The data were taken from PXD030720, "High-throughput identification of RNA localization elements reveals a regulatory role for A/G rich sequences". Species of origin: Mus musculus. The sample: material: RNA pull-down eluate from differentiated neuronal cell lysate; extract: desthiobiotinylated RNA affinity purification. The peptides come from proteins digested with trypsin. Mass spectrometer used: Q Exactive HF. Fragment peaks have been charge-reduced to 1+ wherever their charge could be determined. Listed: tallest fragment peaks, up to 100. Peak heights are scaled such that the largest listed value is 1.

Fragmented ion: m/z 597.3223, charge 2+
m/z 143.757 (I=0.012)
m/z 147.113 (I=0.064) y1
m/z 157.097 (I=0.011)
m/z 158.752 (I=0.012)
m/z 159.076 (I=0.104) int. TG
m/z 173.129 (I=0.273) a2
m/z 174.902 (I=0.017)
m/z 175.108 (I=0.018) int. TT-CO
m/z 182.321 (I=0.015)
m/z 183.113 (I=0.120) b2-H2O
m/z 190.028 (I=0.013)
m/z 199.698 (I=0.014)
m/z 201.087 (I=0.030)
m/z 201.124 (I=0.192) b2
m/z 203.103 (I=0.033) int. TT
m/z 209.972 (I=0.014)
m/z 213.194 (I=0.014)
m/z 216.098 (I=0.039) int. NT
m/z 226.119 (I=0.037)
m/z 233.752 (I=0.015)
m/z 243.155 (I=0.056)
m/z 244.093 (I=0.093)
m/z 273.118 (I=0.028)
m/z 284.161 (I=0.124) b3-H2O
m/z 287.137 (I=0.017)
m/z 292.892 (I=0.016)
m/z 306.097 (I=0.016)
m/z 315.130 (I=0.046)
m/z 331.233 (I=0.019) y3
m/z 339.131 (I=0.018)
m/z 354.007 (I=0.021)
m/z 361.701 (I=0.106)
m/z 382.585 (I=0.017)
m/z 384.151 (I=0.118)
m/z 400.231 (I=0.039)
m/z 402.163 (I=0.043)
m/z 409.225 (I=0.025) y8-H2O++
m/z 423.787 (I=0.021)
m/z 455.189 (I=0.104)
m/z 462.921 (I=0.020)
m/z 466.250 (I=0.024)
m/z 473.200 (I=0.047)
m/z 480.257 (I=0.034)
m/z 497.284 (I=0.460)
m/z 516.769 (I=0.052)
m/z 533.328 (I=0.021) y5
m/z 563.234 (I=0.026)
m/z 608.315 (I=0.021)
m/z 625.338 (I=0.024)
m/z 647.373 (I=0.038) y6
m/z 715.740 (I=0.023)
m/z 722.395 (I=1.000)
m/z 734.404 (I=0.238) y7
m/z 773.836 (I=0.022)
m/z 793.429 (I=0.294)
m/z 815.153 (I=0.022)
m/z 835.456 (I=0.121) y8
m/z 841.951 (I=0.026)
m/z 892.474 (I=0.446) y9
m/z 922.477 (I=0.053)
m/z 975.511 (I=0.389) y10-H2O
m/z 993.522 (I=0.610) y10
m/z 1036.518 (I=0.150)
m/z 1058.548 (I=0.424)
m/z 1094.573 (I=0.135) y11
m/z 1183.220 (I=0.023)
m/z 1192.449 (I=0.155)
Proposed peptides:
#1 VTTGTSNTTAIK, probability 0.99
Modifications: none
Formula: C49H88N14O20
Calculated monoisotopic mass: 1192.6299 Da
Explained intensity: 44%
Bonds covered: 9 of 11
Protein match: Retinoblastoma-binding protein 5 (Rbbp5, Q8BX09)
Taxon: Mus musculus
Order not fixed by the main ion series: A10-I11